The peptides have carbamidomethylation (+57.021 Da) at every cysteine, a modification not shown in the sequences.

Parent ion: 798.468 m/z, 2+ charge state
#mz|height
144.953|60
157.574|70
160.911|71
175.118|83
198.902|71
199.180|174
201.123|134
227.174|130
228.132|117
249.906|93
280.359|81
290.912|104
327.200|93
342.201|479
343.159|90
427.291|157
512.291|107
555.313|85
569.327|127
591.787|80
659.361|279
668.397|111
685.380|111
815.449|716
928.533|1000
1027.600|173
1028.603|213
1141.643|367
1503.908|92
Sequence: LLDINVLGVFHTVR
Estimated confidence: high, 99%
PTMs: none | Molecular formula: C74H122N20O19 | Calculated monoisotopic mass: 1594.9195 Da | Intensity explained: 82% | Cleavages seen: 9 of 13 | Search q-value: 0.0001 | Source protein: Short-chain dehydrogenase/reductase SDR (MSMEI_4090, I7FPA9) | Protein's organism: Mycolicibacterium smegmatis | Observed mass: 1594.921 Da
Peak labels:
928.533,y8
815.449,y7
342.201,b3
1141.643,y10
659.361,y5
1028.603,y9 isotope
199.180,a2
1027.600,y9
201.123,internal TV
227.174,b2
569.327,b5
228.132,internal IN
685.380,y12++
668.397,b6
512.291,y4
327.200,internal INV
343.159,internal DIN
175.118,y1

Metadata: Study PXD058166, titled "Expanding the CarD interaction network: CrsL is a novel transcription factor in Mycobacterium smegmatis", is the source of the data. The origin of the sample is Mycolicibacterium smegmatis. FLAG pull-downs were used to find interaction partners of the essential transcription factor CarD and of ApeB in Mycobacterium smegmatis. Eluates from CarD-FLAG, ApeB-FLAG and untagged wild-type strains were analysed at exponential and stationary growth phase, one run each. Sample conditions: material: cells; genotype: ApeB-FLAG; treatment: anhydrotetracycline induction; dose: 10 ng/mL anhydrotetracycline; time: stationary phase (24 h); medium: Middlebrook 7H9 with 0.2% glycerol and 0.05% Tween 80; extract: anti-FLAG immunoprecipitation eluate. Digestion was done with trypsin. The mass spectrometer used was Orbitrap Fusion Lumos, with HCD as the fragmentation method.